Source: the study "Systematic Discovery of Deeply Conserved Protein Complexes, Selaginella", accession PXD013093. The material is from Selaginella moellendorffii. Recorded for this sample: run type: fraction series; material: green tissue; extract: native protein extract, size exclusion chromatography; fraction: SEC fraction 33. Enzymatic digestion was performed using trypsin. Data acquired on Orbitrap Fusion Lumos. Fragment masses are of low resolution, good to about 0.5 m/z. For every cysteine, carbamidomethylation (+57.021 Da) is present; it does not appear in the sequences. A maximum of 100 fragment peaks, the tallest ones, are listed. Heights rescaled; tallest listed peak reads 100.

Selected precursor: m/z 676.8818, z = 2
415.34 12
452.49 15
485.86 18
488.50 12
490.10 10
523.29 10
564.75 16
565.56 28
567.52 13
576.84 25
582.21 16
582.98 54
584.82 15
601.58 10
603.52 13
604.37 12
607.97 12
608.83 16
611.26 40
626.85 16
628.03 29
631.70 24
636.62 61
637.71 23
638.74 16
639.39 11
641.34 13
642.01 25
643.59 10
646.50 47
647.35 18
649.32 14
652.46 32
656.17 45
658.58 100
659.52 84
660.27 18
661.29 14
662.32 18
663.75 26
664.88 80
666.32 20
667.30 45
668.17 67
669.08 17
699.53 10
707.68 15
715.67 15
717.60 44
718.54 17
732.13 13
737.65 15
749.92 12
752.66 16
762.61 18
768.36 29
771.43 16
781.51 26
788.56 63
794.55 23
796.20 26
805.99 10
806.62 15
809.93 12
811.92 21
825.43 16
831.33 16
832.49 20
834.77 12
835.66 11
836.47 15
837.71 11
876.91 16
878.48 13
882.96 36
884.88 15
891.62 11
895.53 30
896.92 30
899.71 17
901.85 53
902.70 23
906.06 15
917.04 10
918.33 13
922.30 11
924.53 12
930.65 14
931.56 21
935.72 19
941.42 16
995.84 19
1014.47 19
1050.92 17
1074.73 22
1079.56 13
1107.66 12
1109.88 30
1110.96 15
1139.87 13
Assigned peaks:
646.50  y5
717.60  y6
788.56  y7
452.49  b5
565.56  b6
636.62  b7
707.68  b8
935.72  b10
699.53  y6-H2O
668.17  p-H2O++
637.71  b7 13C
647.35  y5 13C
718.54  y6 13C
Suggested sequence: APVAILAAEVDQR (very high)
Modifications: none | Precursor error: +2.3 ppm | Explained intensity: 19% | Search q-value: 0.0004 | Source protein: Dienelactone hydrolase domain-containing protein (SELMODRAFT_173745, D8RS36) | Position in protein: 162-174 | Neutral mass: 1351.749 Da | Order taken from the database: A1-I5, E9-V10, D11-R13